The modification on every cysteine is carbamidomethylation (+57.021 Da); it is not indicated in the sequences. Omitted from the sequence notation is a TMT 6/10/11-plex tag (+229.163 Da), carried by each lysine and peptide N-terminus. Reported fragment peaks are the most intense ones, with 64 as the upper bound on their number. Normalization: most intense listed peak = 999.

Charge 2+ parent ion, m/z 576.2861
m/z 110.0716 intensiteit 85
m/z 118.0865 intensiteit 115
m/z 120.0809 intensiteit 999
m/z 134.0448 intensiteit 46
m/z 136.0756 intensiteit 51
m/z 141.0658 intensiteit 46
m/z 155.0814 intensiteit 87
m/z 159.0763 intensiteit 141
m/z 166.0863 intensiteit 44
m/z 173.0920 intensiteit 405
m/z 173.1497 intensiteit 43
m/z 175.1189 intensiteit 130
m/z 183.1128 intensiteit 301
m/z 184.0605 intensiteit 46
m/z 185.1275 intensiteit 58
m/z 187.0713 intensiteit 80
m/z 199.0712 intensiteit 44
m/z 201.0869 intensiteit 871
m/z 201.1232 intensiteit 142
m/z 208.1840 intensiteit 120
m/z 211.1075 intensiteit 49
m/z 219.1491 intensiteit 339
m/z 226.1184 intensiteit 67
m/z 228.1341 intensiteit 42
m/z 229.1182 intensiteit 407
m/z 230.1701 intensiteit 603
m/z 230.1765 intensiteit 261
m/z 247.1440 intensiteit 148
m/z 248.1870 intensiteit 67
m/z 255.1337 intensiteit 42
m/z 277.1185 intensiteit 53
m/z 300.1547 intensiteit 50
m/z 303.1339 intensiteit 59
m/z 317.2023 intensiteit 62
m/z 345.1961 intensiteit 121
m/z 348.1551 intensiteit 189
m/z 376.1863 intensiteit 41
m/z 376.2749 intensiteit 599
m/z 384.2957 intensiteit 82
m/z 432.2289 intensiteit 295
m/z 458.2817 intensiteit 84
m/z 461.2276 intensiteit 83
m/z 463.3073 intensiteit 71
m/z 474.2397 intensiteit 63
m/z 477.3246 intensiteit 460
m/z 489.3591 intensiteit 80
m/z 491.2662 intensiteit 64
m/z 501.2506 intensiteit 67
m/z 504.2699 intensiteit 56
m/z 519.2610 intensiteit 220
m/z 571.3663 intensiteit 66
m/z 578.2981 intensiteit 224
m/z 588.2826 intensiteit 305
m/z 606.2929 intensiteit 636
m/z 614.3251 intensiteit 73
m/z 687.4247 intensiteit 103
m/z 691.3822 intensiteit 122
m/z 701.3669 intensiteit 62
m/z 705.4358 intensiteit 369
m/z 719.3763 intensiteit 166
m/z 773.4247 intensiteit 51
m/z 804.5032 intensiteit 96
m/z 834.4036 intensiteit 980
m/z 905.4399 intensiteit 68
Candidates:
1. SDSSLDAEV (confidence 99%)
Mods: only the fixed ones
Elemental formula: C44[13C]4H79N10[15N]O21
Share of listed intensity explained: 37%
Peak identities:
m/z 110.0716 intensiteit 85 ?
m/z 118.0865 intensiteit 115 y1
m/z 120.0809 intensiteit 999 ?
m/z 134.0448 intensiteit 46 ?
m/z 136.0756 intensiteit 51 ?
m/z 141.0658 intensiteit 46 ?
m/z 155.0814 intensiteit 87 ?
m/z 159.0763 intensiteit 141 ?
m/z 166.0863 intensiteit 44 ?
m/z 173.0920 intensiteit 405 ?
m/z 173.1497 intensiteit 43 ?
m/z 175.1189 intensiteit 130 ?
m/z 183.1128 intensiteit 301 ?
m/z 184.0605 intensiteit 46 ?
m/z 185.1275 intensiteit 58 ?
m/z 187.0713 intensiteit 80 ?
m/z 199.0712 intensiteit 44 ?
m/z 201.0869 intensiteit 871 ?
m/z 201.1232 intensiteit 142 ?
m/z 208.1840 intensiteit 120 ?
m/z 211.1075 intensiteit 49 ?
m/z 219.1491 intensiteit 339 ?
m/z 226.1184 intensiteit 67 ?
m/z 228.1341 intensiteit 42 ?
m/z 229.1182 intensiteit 407 y2-H2O
m/z 230.1701 intensiteit 603 cleaved tag
m/z 230.1765 intensiteit 261 ?
m/z 247.1440 intensiteit 148 ?
m/z 248.1870 intensiteit 67 ?
m/z 255.1337 intensiteit 42 ?
m/z 277.1185 intensiteit 53 ?
m/z 300.1547 intensiteit 50 y3-H2O
m/z 303.1339 intensiteit 59 ?
m/z 317.2023 intensiteit 62 b1
m/z 345.1961 intensiteit 121 ?
m/z 348.1551 intensiteit 189 ?
m/z 376.1863 intensiteit 41 ?
m/z 376.2749 intensiteit 599 ?
m/z 384.2957 intensiteit 82 ?
m/z 432.2289 intensiteit 295 b2
m/z 458.2817 intensiteit 84 ?
m/z 461.2276 intensiteit 83 ?
m/z 463.3073 intensiteit 71 ?
m/z 474.2397 intensiteit 63 ?
m/z 477.3246 intensiteit 460 ?
m/z 489.3591 intensiteit 80 ?
m/z 491.2662 intensiteit 64 a3
m/z 501.2506 intensiteit 67 b3-H2O
m/z 504.2699 intensiteit 56 ?
m/z 519.2610 intensiteit 220 b3
m/z 571.3663 intensiteit 66 ?
m/z 578.2981 intensiteit 224 a4
m/z 588.2826 intensiteit 305 b4-H2O
m/z 606.2929 intensiteit 636 b4
m/z 614.3251 intensiteit 73 ?
m/z 687.4247 intensiteit 103 ?
m/z 691.3822 intensiteit 122 a5
m/z 701.3669 intensiteit 62 b5-H2O
m/z 705.4358 intensiteit 369 ?
m/z 719.3763 intensiteit 166 b5
m/z 773.4247 intensiteit 51 ?
m/z 804.5032 intensiteit 96 ?
m/z 834.4036 intensiteit 980 b6
m/z 905.4399 intensiteit 68 b7

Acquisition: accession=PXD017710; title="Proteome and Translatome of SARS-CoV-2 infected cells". Sample from Homo sapiens. The sample: run type: fraction series; material: cells; fraction: 1. enzyme=trypsin. MS/MS on Q Exactive HF, fragmentation by HCD.